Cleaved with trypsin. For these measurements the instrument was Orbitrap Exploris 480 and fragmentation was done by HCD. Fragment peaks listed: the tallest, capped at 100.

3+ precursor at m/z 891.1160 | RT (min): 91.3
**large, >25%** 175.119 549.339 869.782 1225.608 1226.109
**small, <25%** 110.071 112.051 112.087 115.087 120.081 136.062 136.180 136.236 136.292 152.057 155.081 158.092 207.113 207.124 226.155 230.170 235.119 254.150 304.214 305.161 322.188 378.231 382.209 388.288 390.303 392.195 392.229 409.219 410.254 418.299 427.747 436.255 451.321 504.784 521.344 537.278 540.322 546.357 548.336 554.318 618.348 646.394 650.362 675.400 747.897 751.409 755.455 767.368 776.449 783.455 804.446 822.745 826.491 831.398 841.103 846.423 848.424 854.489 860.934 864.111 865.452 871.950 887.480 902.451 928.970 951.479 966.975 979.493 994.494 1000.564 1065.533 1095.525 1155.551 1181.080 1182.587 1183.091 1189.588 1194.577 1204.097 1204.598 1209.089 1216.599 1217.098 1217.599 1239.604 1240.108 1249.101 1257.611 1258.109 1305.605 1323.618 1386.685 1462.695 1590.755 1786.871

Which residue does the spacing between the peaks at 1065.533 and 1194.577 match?
Subtraction gives 129.044, which matches the residue mass of glutamate (E) (129.043).

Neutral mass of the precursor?
(m/z − 1.00728) × 3 = 2670.326 Da.

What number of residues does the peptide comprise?
19 residues long.

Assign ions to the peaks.
175.119 y1+; 322.188 y2+; 409.219 y3+; 537.278 y4+; 650.362 y5+; 751.409 y6+; 865.452 y7+; 994.494 y8+; 1065.533 y9+; 1194.577 y10+; 1323.618 y11+; 860.934 y14++; 418.299 b1+; 546.357 b2+; 675.400 b3+; 804.446 b4+; 951.479 b5+; 158.092 y1-NH3+; 305.161 y2-NH3+; 392.195 y3-NH3+; 848.424 y7-NH3+; 1305.605 y11-H2O+; 1462.695 y12-NH3+; 1590.755 y13-NH3+; 887.480 b5-CH4SO+; 1000.564 b6-CH4SO+; 1240.108 b18-H2O++; 390.303 a1+; 776.449 a4+; 869.782 precursor-CH4SO+++; 112.087 Imm-R-NH3; 120.081 Imm-F

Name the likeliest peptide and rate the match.
(+304.21)-LQEEM(+15.99)LQREEAENTLQSFR
Chance of being right: 0.99
Not ruled out: none